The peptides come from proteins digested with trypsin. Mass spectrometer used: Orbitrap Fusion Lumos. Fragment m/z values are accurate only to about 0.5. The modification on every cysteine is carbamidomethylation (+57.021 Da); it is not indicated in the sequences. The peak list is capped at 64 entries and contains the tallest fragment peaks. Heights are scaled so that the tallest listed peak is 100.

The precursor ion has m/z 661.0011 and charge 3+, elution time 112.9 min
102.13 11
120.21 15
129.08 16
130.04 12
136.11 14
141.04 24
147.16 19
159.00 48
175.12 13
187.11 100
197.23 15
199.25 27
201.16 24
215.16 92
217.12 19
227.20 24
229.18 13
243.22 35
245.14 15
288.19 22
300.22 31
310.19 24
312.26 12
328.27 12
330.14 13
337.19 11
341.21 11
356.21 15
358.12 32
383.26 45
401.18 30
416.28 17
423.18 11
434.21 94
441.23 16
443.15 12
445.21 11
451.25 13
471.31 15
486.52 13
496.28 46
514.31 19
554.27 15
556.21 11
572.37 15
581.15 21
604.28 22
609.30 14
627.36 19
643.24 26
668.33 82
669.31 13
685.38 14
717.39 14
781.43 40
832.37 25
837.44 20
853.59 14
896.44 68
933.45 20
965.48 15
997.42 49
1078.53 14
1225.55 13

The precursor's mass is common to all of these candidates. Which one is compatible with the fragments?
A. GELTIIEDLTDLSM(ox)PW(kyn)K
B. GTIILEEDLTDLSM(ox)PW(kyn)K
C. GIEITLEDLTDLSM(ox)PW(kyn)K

Select A (GELTIIEDLTDLSM(ox)PW(kyn)K).

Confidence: 90%
Fragment annotation: y1-H2O at 129.08; y1 at 147.16; a2 at 159.00; b2 at 187.11; b3 at 300.22; y2 at 337.19; b4-H2O at 383.26; b4 at 401.18; y3-H2O at 416.28; y3 at 434.21; b5-H2O at 496.28; b5 at 514.31; y4 at 581.15; b6-H2O at 609.30; b6 at 627.36; y5 at 668.33; y5 iso1 at 669.31; y6 at 781.43; y7 at 896.44; y8 at 997.42; y10 at 1225.55